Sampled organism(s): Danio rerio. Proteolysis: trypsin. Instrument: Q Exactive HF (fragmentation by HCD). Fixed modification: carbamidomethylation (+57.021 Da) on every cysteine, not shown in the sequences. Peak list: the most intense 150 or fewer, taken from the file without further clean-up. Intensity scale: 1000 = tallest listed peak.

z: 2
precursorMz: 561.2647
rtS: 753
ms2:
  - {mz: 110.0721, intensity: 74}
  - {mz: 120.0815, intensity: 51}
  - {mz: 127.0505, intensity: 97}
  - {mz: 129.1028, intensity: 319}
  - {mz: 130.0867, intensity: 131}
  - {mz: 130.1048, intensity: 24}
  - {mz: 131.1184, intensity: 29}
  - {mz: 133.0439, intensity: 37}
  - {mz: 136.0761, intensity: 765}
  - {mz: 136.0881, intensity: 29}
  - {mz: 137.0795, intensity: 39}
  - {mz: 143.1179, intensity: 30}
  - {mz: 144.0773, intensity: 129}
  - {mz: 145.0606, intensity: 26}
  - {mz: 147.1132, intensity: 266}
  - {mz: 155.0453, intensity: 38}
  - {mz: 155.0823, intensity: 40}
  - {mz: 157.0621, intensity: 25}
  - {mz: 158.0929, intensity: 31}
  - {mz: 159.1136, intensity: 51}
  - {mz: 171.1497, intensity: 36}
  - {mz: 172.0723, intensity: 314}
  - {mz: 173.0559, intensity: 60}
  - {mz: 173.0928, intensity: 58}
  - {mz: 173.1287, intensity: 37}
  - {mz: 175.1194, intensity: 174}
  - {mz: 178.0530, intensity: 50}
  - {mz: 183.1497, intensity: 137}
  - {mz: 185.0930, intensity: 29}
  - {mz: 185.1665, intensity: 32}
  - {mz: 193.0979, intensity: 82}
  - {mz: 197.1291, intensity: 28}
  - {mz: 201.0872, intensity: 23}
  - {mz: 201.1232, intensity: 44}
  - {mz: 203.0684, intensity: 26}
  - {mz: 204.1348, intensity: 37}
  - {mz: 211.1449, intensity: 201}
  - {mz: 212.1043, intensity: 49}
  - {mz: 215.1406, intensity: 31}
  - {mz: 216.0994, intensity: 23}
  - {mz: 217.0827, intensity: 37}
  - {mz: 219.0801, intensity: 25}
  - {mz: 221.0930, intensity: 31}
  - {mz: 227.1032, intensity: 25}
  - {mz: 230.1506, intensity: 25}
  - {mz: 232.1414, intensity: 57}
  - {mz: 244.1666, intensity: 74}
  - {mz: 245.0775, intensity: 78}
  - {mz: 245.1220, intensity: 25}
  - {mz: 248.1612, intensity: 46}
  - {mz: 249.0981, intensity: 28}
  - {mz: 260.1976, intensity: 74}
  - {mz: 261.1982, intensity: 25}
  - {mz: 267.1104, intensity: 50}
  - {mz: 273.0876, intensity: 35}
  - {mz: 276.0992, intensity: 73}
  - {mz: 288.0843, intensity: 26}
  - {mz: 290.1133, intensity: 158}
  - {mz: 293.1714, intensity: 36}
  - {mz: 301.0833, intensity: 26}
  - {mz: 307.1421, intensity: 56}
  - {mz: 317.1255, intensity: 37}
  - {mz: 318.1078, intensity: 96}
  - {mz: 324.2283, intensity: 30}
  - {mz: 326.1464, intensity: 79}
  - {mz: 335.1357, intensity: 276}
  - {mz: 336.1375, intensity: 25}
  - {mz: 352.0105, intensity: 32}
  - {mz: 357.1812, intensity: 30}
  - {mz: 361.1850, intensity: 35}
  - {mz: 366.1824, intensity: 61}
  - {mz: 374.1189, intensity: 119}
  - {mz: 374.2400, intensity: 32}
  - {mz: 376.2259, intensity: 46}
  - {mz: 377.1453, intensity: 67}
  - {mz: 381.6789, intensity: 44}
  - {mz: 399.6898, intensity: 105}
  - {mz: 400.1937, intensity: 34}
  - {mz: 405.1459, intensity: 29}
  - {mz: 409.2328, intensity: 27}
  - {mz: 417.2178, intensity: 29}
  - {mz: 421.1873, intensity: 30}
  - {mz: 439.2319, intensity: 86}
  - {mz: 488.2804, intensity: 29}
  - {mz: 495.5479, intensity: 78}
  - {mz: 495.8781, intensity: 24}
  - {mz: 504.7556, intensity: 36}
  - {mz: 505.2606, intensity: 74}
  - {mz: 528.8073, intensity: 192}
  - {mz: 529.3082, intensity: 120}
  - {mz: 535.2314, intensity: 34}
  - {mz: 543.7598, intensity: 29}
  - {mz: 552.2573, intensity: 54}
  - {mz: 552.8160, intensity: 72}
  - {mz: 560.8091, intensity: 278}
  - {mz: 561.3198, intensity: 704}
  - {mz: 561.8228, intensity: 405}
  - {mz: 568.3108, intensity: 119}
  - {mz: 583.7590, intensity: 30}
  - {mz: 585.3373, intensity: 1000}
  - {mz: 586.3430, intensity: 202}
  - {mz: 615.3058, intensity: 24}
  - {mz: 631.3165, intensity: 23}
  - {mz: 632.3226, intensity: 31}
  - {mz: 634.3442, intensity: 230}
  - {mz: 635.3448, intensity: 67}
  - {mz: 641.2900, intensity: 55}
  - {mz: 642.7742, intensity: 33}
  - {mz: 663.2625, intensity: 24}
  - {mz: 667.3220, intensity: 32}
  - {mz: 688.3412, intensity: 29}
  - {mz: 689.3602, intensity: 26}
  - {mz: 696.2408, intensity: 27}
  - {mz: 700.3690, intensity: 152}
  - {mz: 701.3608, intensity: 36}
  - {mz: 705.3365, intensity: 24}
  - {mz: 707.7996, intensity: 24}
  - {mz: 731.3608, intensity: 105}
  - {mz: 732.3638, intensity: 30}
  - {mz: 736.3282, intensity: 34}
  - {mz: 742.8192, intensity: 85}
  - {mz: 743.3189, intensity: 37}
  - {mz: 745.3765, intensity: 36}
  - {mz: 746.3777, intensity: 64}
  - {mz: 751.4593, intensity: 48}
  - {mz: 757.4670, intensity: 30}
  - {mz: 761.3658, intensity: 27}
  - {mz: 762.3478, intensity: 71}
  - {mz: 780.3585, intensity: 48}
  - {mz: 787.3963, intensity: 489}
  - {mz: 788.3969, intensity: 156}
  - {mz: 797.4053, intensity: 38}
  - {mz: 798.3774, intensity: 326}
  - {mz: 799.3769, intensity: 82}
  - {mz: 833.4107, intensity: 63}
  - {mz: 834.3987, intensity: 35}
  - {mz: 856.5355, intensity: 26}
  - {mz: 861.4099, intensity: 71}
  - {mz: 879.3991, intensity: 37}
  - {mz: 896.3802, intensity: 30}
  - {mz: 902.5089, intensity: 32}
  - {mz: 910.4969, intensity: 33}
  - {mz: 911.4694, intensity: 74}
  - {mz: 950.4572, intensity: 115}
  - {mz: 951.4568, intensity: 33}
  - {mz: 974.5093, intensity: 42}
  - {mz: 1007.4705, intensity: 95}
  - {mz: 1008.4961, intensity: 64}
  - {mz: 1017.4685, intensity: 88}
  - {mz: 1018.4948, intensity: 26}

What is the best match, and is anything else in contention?
NGYSDPNNLK
Match probability: 99%
Competing matches: none

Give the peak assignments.
mz,ion
129.1028,y1-H2O+
130.0867,y1-NH3+
130.1048,y1-H2O+ M+1
136.0761,immonium Y
137.0795,immonium Y M+1
144.0773,a2+
147.1132,y1+
155.0453,b2-NH3+
172.0723,b2+
193.0979,int GY-CO
203.0684,int SD
212.1043,int PN
221.0930,int GY
260.1976,y2+
261.1982,y2+ M+1
293.1714,y5++
307.1421,a3+
317.1255,b3-H2O+
318.1078,b3-NH3+
326.1464,int PNN
335.1357,b3+
336.1375,b3+ M+1
374.2400,y3+
405.1459,b4-NH3+
439.2319,int PNNL
488.2804,y4+
552.2573,precursor-H2O++
568.3108,y5-NH3+
585.3373,y5+
586.3430,y5+ M+1
700.3690,y6+
787.3963,y7+
788.3969,y7+ M+1
950.4572,y8+
951.4568,y8+ M+1

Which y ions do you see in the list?
y1, y2, y3, y4, y5, y6, y7 and y8.

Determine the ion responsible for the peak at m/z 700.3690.
For m/z 700.3690, the assignment is y6+: the last 6 residues (DPNNLK), charge 1+.

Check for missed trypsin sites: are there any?
Zero missed sites.